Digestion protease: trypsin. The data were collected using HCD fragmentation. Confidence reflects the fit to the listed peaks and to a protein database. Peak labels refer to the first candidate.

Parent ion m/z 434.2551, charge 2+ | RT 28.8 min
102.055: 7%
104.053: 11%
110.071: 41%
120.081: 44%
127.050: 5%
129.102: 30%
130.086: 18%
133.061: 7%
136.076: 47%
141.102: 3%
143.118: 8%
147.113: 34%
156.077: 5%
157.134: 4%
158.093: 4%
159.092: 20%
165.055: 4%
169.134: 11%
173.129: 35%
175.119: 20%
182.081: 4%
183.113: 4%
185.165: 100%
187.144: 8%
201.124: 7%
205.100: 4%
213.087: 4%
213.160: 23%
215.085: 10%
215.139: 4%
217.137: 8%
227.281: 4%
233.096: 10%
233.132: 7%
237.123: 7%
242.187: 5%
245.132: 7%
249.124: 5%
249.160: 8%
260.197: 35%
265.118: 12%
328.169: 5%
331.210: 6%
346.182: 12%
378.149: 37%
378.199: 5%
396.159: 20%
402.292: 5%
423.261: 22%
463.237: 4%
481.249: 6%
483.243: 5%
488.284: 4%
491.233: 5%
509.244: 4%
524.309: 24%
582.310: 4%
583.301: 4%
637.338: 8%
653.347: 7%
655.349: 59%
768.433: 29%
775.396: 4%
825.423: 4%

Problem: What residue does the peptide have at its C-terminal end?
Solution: Lysine, K.

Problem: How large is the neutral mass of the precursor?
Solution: 866.496 Da [(m/z − 1.00728) × 2].

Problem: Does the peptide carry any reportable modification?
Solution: No reportable modification.

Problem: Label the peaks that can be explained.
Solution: 104.053 -> imm M, 129.102 -> y1-H2O, 130.086 -> y1-NH3, 136.076 -> imm Y, 147.113 -> y1, 185.165 -> a2, 205.100 -> int MT-CO, 213.160 -> b2, 215.085 -> int MT-H2O, 217.137 -> int LM-CO, 233.096 -> int MT, 237.123 -> int TY-CO, 242.187 -> y2-H2O, 245.132 -> int LM, 260.197 -> y2, 265.118 -> int TY, 328.169 -> int LMT-H2O, 346.182 -> int LMT, 378.149 -> int MTY-H2O, 396.159 -> int MTY, 423.261 -> y3, 509.244 -> int LMTY, 524.309 -> y4, 637.338 -> y5-H2O, 655.349 -> y5, 768.433 -> y6

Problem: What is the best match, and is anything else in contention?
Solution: VLMTYLK [secure, 99%]